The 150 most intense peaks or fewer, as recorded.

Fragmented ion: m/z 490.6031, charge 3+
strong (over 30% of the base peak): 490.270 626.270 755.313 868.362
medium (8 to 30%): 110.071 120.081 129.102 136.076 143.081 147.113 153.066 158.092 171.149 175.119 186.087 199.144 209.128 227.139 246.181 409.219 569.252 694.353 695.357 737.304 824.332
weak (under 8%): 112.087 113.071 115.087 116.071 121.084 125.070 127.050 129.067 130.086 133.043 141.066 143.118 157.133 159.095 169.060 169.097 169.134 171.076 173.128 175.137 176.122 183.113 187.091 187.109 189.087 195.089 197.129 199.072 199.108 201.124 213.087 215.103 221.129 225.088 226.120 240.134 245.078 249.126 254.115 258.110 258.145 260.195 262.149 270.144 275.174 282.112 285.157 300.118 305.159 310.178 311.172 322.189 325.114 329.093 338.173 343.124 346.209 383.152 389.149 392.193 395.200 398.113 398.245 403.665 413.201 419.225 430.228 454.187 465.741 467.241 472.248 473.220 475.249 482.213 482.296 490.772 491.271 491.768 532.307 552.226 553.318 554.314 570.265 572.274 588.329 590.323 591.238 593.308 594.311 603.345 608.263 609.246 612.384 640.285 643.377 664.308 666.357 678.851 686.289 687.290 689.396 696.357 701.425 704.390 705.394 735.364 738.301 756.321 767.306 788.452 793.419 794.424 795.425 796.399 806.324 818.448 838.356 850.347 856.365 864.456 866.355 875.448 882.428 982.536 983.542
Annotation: 147.11 [y1 +K]; 275.17 [y2 +Q]; 346.21 [y3 +A]; 475.25 [y4 +E]; 588.33 [y5 +I]; 701.43 [y6 +L]; 788.45 [y7 +S]; 982.54 [y9 +GH]; 201.12 [b2 +LS]; 129.10 [y1-H2O]; 130.09 [y1-NH3]; 258.15 [y2-NH3]; 183.11 [b2-H2O]; 270.14 [b3-H2O]; 864.46 [b9-H2O]; 173.13 [a2]; 110.07 [Imm-H]; 983.54 [y9+i]
Interpretation: LSSTVGHSLIEAQK
Match probability: 0.90
Runners-up: n/a
Modified residues: none; Monoisotopic mass: 1468.7886 Da; Precursor mass error: -0.7 ppm; Matched intensity: 9%; Backbone bonds with an ion: 9 of 13; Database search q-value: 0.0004; Taxon: Mus musculus; Order not shown by the fragments: L1-S2, S3-V5, G6-H7

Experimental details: The sample under study is from Mus musculus. Proteolytic enzyme: trypsin. The instrument in this experiment was Orbitrap Exploris 480; ions were fragmented by HCD.